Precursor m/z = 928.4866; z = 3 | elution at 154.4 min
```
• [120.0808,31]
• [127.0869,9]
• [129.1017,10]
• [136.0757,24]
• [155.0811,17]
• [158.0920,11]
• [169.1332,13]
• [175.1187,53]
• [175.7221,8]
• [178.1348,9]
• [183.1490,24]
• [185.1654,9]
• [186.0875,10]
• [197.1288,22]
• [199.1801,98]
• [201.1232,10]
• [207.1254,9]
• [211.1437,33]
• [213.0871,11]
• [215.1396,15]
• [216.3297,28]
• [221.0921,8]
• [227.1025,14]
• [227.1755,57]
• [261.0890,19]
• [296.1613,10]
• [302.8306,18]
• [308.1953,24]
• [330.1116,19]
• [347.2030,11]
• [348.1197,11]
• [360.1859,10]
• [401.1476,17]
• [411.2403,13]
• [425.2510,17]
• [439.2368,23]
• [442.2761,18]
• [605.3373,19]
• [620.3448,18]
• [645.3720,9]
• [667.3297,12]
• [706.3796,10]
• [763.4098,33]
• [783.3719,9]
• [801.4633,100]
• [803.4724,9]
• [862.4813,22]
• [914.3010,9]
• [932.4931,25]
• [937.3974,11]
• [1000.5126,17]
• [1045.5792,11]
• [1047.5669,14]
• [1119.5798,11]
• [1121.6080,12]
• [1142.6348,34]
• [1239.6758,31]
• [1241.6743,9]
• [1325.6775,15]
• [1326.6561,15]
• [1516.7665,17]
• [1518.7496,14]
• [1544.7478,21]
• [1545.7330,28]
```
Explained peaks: 175.1187 y1, 442.2761 y4, 605.3373 y5, 801.4633 y7, 932.4931 y8, 1045.5792 y9, 1142.6348 y10, 1239.6758 y11, 620.3448 y11^2+, 227.1755 b2, 763.4098 b6, 1544.7478 b12, 158.0920 y1-NH3, 425.2510 y4-NH3, 1326.6561 y22-H2O^2+, 199.1801 a2, 169.1332 int. PV-CO, 183.1490 int. PL-CO, 197.1288 int. PV, 211.1437 int. PL, 261.0890 int. ME, 308.1953 int. PPL, 439.2368 int. PPLM, 120.0808 imm F, 136.0757 imm Y
Proposed sequence: IIMEYLDERFPHPPLMPVYPVAR
Reliability: 0.90
Molecular formula: C131H199N31O32S2; Calculated monoisotopic mass: 2782.4339 Da; Intensity explained: 61%; Neutral mass: 2782.438 Da; Residues the ladder does not order: M3-L6, D7-H12, P17-V18, P20-A22

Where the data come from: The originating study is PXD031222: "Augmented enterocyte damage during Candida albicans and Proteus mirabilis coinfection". Organisms in this study: Candida albicans and Proteus mirabilis HI4320. Sample conditions: strain: HI4320; medium: KBM cell culture medium; treatment: none (unconditioned medium); time: 5 h. Proteolysis: trypsin. Spectra were acquired on Q Exactive HF.